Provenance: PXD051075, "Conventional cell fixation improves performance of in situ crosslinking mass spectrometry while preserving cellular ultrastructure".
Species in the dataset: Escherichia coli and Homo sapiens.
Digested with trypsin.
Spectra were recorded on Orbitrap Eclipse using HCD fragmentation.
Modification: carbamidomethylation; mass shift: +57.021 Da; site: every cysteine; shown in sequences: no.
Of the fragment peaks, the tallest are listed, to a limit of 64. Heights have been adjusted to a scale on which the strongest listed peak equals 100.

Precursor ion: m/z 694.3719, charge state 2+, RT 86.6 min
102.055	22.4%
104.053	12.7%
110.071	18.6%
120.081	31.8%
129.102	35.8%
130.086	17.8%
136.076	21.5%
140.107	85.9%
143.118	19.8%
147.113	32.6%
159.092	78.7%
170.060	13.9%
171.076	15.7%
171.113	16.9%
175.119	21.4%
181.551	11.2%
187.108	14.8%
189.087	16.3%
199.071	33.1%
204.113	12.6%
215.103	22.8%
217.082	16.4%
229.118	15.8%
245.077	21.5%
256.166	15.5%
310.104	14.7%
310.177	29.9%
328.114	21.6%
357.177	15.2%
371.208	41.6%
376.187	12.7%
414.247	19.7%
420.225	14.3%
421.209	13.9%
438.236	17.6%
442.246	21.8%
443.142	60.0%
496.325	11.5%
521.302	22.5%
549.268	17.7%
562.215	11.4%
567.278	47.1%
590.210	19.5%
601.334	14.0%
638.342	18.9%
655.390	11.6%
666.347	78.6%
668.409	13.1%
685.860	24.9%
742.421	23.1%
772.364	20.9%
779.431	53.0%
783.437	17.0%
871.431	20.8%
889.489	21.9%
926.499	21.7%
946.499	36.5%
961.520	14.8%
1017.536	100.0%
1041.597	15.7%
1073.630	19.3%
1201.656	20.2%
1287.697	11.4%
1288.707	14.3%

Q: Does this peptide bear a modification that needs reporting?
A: Yes. Modification list: propionylation on K2.

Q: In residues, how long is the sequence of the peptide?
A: Peptide length = 11 residues.

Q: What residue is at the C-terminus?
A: Lysine [K].

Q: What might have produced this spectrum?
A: WK(prop)AYDATHLVK - 90%

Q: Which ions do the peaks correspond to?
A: 1017.536 is y9, 159.092 is imm W, 371.208 is b2, 946.499 is y8, 129.102 is y1-H2O, 147.113 is y1, 685.860 is precursor-NH3²⁺, 442.246 is b3, 136.076 is imm Y, 1201.656 is y10, 414.247 is a3, 110.071 is imm H, 130.086 is y1-NH3, 783.437 is y7, 601.334 is y10²⁺, 668.409 is y6, 496.325 is y4

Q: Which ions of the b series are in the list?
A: b2 and b3.